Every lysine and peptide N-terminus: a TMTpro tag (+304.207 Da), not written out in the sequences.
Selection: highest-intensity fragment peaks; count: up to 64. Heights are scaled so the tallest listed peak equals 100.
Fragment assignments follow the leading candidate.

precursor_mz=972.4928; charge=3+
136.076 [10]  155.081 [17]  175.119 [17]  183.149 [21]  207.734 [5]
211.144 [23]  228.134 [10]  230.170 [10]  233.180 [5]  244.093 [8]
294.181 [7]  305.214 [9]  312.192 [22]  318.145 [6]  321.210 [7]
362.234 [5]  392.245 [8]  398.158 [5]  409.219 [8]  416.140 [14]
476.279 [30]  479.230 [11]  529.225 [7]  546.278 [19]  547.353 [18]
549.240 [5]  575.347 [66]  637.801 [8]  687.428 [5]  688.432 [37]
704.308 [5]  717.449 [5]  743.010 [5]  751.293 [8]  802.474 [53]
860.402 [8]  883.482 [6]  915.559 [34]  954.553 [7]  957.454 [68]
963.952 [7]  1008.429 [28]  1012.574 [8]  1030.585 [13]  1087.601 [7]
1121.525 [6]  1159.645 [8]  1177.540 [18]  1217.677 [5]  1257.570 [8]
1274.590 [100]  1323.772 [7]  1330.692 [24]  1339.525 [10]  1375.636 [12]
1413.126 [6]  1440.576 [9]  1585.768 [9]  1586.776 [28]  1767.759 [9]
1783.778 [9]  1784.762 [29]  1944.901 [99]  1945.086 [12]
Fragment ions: y1 = 175.119; y3 = 409.219; y4 = 546.278; y7 = 860.402; y8 = 957.454; y8(2+) = 479.230; y10 = 1177.540; y11 = 1274.590; y11(2+) = 637.801; y12 = 1375.636; y14 = 1585.768; b1 = 362.234; b2 = 476.279; b3 = 575.347; b4 = 688.432; b5 = 802.474; b6 = 915.559; b7 = 1030.585; b8 = 1087.601; b11 = 1330.692; y11-NH3 = 1257.570; b7-H2O = 1012.574; a3 = 547.353; int PG = 155.081; int PL-CO = 183.149; int PL = 211.144; int LN = 228.134; int NE = 244.093; int PLT-H2O = 294.181; int PLT = 312.192; int PGY = 318.145; int PANEH = 549.240; immonium Y = 136.076; whole tag = 305.214
Leading candidate: GNVLNLN(+0.98)GAGDPLTPGYPANEHAYR
Conf.: very high
Modified residues: deamidation on N7; Chemical formula: C122[13C]7H196N34[15N]2O41; Share of listed intensity explained: 66%; Protein match: Glutamate carboxypeptidase 2 (Folh1, O35409); Organism: Mus musculus; Neutral mass: 2914.457 Da

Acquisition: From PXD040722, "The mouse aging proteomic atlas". Sample source (organism): Mus musculus. The sample: strain: C57BL/6J; genotype: wild type; mixed in run: ages 6, 15, 24 and 30 months. Enzyme used for proteolysis: trypsin. Instrument: Orbitrap Fusion Lumos.